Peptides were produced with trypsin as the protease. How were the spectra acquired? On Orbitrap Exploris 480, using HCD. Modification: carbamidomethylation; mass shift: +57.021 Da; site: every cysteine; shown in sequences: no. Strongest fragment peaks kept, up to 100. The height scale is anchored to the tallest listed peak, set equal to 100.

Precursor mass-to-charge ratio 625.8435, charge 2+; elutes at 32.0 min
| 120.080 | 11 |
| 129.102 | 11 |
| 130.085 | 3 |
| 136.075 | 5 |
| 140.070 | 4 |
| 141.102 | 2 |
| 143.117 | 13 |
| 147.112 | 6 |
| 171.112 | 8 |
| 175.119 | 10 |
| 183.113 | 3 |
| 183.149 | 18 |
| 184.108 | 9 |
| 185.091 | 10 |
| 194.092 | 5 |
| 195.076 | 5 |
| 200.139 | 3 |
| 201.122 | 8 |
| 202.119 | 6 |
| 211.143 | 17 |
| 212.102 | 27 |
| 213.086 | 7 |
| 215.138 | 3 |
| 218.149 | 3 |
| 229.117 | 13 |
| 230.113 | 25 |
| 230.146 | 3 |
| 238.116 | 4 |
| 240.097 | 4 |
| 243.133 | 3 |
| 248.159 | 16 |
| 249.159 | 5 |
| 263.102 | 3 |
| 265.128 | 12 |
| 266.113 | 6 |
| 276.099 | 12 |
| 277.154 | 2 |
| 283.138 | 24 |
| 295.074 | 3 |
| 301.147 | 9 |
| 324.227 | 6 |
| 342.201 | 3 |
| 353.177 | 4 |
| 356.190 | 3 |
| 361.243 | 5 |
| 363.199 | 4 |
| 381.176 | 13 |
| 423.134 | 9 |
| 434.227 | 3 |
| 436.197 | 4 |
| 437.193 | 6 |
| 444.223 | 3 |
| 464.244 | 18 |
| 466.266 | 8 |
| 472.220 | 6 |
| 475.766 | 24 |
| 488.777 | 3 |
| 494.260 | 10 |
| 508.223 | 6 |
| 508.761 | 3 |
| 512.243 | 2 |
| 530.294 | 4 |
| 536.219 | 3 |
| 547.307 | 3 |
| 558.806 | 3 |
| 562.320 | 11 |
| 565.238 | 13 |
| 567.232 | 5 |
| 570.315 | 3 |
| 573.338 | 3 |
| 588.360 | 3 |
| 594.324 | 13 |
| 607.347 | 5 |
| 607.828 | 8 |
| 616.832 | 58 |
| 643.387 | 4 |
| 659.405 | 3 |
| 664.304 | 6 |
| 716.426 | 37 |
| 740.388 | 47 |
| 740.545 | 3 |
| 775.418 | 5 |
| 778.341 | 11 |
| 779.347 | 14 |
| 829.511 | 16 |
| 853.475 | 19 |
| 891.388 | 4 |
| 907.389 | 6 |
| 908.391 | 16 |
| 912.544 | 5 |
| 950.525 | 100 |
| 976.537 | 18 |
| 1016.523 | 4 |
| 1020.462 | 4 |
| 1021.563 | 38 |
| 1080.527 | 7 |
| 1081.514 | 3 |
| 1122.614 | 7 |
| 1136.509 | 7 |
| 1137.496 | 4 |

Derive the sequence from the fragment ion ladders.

Charge 2+ and m/z 625.8435 put the neutral mass of the precursor at 1249.672 Da.

y series | from C-terminus | start H2O + H+ (19.018):
y1 175.119: +156.101 = R
y3 363.199: +188.080 = possibly G + M, or S + T (order not shown)
y4 464.244: +101.045 = T
y6 740.388: +276.144 = possibly L/I + Y (order not shown)
y7 853.475: +113.087 = L/I
y8 950.525: +97.050 = P
y9 1021.563: +71.038 = A
y10 1122.614: +101.051 = T
The last y ion falls 128.07 short of MH+, which corresponds to Q

b-ion ladder, read starting at the N-terminus, from a single proton (1.007):
b2 230.113: +229.106 = possibly Q + T (order not shown)
b3 301.147: +71.034 = A

Putting the steps together: QTAPL<gap 276.144>T<gap 188.080>R. This is not a full sequence. Any L could be I.

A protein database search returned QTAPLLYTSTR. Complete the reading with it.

LY weighs 276.147, for the gap of 276.144.
ST weighs 188.080, for the gap of 188.080.
Total: 1249.667 Da calculated, 1249.672 Da from the precursor.

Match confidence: very high, 99%
Marked peaks:
* 950.525 = y8
* 616.832 = precursor-H2O^2+
* 740.388 = y6
* 1021.563 = y9
* 212.102 = b2-H2O
* 230.113 = b2
* 475.766 = y8^2+
* 283.138 = b3-H2O
* 853.475 = y7
* 183.149 = internal-PL-CO
* 464.244 = y4
* 211.143 = internal-PL
* 381.176 = b4-NH3
* 494.260 = b5-NH3
* 175.119 = y1
* 301.147 = b3
* 213.086 = b2-NH3
* 1122.614 = y10
* 324.227 = internal-PLL
* 202.119 = a2
* 249.159 = internal-LY-CO
* 136.075 = imm Y
* 607.347 = b6-NH3
* 363.199 = y3
* 277.154 = internal-LY